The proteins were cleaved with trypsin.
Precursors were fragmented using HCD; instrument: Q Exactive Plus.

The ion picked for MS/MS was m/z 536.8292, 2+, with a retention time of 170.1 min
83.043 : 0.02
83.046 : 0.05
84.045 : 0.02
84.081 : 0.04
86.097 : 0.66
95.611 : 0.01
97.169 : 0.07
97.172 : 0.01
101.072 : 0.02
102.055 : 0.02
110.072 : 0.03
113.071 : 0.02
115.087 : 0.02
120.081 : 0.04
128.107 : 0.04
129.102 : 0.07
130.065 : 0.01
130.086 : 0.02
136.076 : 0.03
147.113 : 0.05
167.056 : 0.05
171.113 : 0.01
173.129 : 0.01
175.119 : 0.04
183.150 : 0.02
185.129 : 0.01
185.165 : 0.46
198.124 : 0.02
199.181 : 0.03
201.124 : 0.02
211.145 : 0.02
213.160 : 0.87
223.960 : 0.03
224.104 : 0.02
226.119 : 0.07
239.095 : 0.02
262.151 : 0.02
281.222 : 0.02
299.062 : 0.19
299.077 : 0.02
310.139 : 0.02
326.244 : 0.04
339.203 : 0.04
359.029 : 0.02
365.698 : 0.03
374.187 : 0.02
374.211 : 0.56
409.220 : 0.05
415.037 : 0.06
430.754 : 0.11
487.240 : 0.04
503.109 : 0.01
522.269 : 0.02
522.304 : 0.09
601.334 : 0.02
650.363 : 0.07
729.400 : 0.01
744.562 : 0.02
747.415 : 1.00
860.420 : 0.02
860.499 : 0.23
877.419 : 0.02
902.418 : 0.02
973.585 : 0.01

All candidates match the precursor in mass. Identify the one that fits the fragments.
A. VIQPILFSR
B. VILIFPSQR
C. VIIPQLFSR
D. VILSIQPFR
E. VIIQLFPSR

Choice C, VIIPQLFSR. A count of matched b and y ions gives 8 for A, 8 for B, 12 for C, 8 for D and 9 for E.

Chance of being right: 99%
Labelled peaks: 84.045 is Imm-Q-NH3 | 86.097 is Imm-L/I | 101.072 is Imm-Q | 120.081 is Imm-F | 175.119 is y1 | 183.150 is int IP-CO | 185.165 is a2 | 198.124 is int PQ-CO | 211.145 is int IP | 213.160 is b2 | 226.119 is int PQ | 262.151 is y2 | 326.244 is b3 | 339.203 is int IPQ | 365.698 is y6-NH3++ | 374.211 is y6++ | 409.220 is y3 | 430.754 is y7++ | 522.304 is y4 | 650.363 is y5 | 729.400 is y6-H2O | 747.415 is y6 | 860.499 is y7 | 973.585 is y8